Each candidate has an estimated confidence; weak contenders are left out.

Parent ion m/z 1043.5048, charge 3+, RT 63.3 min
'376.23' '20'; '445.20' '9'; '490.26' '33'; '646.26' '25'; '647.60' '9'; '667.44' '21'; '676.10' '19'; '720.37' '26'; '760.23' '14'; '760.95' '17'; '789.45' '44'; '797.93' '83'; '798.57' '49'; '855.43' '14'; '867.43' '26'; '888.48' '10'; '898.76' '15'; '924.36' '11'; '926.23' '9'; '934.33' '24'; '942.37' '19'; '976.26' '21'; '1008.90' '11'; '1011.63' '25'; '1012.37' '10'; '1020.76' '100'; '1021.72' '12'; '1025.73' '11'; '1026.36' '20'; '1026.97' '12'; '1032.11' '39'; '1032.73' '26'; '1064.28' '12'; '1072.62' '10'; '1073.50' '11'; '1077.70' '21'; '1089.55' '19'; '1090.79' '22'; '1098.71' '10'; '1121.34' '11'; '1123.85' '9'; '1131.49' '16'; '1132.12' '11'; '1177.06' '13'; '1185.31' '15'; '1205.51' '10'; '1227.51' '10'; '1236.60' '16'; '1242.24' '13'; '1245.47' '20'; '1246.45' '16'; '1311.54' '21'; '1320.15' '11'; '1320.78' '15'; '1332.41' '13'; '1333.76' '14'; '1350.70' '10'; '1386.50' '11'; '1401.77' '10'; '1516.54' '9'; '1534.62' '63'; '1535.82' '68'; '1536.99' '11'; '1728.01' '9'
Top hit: [+229.1629]-FDDIFGSSFSSDPFNFNSQNGVNK[+229.1629]
Est. probability: 0.99
Next best: none found
Modified residues: a TMT 6/10/11-plex tag on the N-terminus and a TMT 6/10/11-plex tag on K24 | Monoisotopic mass: 3127.4929 Da | Precursor error: -0.1 ppm | Intensity explained: 51% | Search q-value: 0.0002 | Protein match: Huntingtin-interacting protein 1 (HIP1, O00291) | Measured neutral mass: 3127.493 Da | Residues the ladder does not order: F1-I4, S7-F9, P13-F14, G21-V22
Marked peaks:
1020.76	b16^2+
797.93	y12^2+
1534.62	b12
490.26	y2
720.37	b4
867.43	b5
646.26	y4
1011.63	b16-18^2+ or b7
1077.70	b17^2+
376.23	y1
1245.47	b9
1089.55	y8
676.10	y10^2+
942.37	y15^2+
1246.45	b9 iso1
1131.49	y19^2+
1236.60	y9
898.76	y14^2+
1185.31	b19^2+
855.43	y13^2+
1242.24	b20^2+
924.36	b6
1320.15	b22^2+
888.48	y6
1350.70	y10
1205.51	y20^2+
1227.51	b9-18

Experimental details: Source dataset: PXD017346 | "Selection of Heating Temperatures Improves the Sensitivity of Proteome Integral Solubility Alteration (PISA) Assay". Sample origin: Homo sapiens. Experimental condition: material: cell line lysate. The peptides result from digestion with trypsin. Instrument: Orbitrap Fusion, CID. Low-resolution MS/MS; allow 0.5 m/z on fragment masses.